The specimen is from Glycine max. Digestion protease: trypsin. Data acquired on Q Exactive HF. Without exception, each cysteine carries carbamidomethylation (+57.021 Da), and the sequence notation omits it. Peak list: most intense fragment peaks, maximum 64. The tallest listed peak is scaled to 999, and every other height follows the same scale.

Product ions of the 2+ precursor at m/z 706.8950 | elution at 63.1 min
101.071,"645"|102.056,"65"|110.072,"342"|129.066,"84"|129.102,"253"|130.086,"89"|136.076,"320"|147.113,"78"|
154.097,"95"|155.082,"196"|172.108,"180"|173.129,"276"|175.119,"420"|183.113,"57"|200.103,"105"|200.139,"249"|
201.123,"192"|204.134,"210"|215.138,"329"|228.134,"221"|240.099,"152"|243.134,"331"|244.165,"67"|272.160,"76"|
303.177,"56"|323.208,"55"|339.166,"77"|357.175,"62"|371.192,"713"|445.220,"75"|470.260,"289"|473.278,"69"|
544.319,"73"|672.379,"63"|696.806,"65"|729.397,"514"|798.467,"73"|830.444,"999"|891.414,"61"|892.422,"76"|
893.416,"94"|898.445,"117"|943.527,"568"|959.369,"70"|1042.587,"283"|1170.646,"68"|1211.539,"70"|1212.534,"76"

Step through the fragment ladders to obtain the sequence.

The precursor at m/z 706.8950 with charge 2+ has a neutral mass of 1411.775 Da.

Reading from the C-terminal end, the y series starts at water plus a proton (19.018):
y1 175.119: +156.101 = R
y2 303.177: +128.058 = Q
y4 473.278: +170.101 = a mass that would fit A + V, or G + L/I
y5 544.319: +71.041 = A
y6 672.379: +128.060 = Q
y7 729.397: +57.018 = G
y8 830.444: +101.047 = T
y9 943.527: +113.083 = L/I
y10 1042.587: +99.060 = V
y11 1170.646: +128.059 = Q
The gap from the last y ion to the whole peptide (MH+) is 242.14, which corresponds to a mass that would fit E + L/I, or K + N

Start at 1.007 (a proton) and follow the b series from the N-terminus:
b2 243.134: +242.127 = a mass that would fit E + L/I, or K + N
b3 371.192: +128.058 = Q
b4 470.260: +99.068 = V

Sequence with mass gaps: (242.127 Da)QVLTGQA(170.101 Da)QR. Any L could be I.

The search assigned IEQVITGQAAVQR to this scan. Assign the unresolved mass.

242.127 Da is IE, whose residues add up to 242.127.
170.101 Da is AV, whose residues add up to 170.106.
The peptide's calculated mass is 1411.778 Da.

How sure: secure, 99%
Labelled peaks: {"175.119": "y1", "303.177": "y2", "473.278": "y4", "544.319": "y5", "672.379": "y6", "729.397": "y7", "830.444": "y8", "943.527": "y9", "1042.587": "y10", "1170.646": "y11", "243.134": "b2", "371.192": "b3", "470.260": "b4", "215.138": "a2", "172.108": "QA-CO internal", "200.103": "QA internal", "200.139": "QV-CO internal", "228.134": "QV internal", "272.160": "ITG internal", "339.166": "EQV-H2O internal", "357.175": "EQV internal", "101.071": "imm. Q", "102.056": "imm. E"}